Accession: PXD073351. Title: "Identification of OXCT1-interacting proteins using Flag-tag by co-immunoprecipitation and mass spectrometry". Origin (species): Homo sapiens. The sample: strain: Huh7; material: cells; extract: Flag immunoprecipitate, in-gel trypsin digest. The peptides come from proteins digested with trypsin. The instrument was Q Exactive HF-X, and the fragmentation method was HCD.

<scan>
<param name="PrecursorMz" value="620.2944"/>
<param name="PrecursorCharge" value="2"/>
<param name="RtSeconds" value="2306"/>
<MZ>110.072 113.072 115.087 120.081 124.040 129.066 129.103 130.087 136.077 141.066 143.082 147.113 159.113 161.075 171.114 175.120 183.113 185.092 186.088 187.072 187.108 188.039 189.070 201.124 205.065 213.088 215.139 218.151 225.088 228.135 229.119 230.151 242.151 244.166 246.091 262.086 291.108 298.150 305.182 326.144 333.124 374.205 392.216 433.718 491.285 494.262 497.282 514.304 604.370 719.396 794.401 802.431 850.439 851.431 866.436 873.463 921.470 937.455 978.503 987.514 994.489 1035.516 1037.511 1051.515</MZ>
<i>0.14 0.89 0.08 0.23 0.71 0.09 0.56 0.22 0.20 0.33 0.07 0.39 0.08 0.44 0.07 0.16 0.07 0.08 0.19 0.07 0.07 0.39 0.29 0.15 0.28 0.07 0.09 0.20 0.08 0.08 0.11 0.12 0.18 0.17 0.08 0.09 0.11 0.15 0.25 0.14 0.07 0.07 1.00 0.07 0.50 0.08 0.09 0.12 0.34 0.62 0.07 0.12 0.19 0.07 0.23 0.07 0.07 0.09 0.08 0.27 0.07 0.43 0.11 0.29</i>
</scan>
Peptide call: GM[Oxidation]GGAMDLVSSAK
ID confidence: 85%
Not ruled out: GMGGAM[Oxidation]DLVSSAK, 10%
Chemical formula: C49H86N14O19S2; Calculated mass: 1238.5635 Da; Explained intensity: 45%; Protein: Succinyl-CoA:3-ketoacid coenzyme A transferase 1, mitochondrial (OXCT1, P55809); Location: 422-434
Ions assigned (top candidate): 147.113 is y1+, 218.151 is y2+, 305.182 is y3+, 392.216 is y4+, 491.285 is y5+, 604.370 is y6+, 719.396 is y7+, 850.439 is y8+, 921.470 is y9+, 978.503 is y10+, 1035.516 is y11+, 205.065 is b2+, 262.086 is b3+, 129.103 is y1-H2O+, 130.087 is y1-NH3+, 201.124 is y2-NH3+, 374.205 is y4-H2O+, 141.066 is b2-CH4SO+, 186.088 is int GGA, 333.124 is int M[Oxidation]GGA